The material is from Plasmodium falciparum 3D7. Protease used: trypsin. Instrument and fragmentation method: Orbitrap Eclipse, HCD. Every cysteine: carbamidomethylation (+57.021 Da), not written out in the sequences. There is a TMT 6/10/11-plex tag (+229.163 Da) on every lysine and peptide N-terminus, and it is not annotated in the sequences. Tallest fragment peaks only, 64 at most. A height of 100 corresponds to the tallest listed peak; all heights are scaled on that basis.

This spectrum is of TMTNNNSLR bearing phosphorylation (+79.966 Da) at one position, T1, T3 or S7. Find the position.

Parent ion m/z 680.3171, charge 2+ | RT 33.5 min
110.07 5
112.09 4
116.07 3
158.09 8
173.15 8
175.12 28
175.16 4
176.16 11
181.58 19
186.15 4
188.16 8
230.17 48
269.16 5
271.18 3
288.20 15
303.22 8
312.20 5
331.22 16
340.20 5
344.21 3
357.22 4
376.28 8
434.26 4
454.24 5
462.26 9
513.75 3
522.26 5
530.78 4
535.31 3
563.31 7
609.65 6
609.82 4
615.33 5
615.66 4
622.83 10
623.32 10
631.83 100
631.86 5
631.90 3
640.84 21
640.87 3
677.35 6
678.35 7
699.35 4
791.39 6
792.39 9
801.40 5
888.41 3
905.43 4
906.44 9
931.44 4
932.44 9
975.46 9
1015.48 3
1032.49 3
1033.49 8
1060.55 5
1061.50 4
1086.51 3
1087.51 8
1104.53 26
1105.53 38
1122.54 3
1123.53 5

The site that agrees with b(3) at 563.31, b(4) at 677.35 and b(5) at 791.39 is S7 and not T3. A fit to b(1) at 331.22, b(2) at 462.26 and b(3) at 563.31 is obtained with S7 and not with T1. The site is S7, that is, TMTNNNS(+79.97)LR.

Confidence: 99%
Matched peaks:
ion	m/z
immonium R-NH3	112.09
y(1)-NH3	158.09
y(1)	175.12
intact tag	230.17
y(2)-NH3	271.18
y(2)	288.20
a(1)	303.22
b(1)	331.22
y(3)-H3PO4	357.22
a(2)	434.26
b(2)	462.26
a(3)	535.31
b(3)	563.31
b(4)	677.35
y(6)-H3PO4	699.35
b(5)	791.39
b(6)-NH3	888.41
b(6)	905.43
y(8)-H3PO4	931.44